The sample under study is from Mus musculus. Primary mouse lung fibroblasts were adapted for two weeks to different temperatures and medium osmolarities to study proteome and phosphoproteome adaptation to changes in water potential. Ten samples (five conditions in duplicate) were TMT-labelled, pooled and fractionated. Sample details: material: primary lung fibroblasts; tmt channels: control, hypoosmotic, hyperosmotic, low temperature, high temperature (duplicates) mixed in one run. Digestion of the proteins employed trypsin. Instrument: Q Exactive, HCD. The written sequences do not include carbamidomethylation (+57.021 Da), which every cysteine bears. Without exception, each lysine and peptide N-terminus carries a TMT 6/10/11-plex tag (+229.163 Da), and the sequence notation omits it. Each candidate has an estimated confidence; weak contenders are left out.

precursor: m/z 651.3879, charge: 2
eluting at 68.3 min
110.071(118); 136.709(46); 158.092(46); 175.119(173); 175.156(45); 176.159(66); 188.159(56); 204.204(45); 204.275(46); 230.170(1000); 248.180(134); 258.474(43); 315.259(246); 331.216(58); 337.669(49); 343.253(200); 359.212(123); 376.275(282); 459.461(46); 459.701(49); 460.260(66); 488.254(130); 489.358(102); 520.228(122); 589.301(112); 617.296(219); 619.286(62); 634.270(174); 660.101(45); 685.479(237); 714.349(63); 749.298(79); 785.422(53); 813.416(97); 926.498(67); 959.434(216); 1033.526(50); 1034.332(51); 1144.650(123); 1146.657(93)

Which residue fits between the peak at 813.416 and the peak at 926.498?
The residue mass of leucine or isoleucine (L/I) is 113.084, which matches the gap of 113.082.

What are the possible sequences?
EEEPVIK
Match probability: 99%
Other contenders: none

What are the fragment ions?
376.275	y(1)+
489.358	y(2)+
685.479	y(4)+
359.212	b(1)+
488.254	b(2)+
617.296	b(3)+
714.349	b(4)+
813.416	b(5)+
926.498	b(6)+
331.216	a(1)+
460.260	a(2)+
589.301	a(3)+
785.422	a(5)+
230.170	cleaved tag

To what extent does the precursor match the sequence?
The theoretical value, m/z 651.3895, yields a relative error of -2.4 ppm.

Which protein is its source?
Autophagy-related protein 2 homolog B (Atg2b, Q80XK6), residues 1504 to 1510.

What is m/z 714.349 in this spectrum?
Identity of m/z 714.349: b(4)+ - the first 4 residues (EEEP), charge 1+.

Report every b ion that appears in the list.
b1, b2, b3, b4, b5 and b6.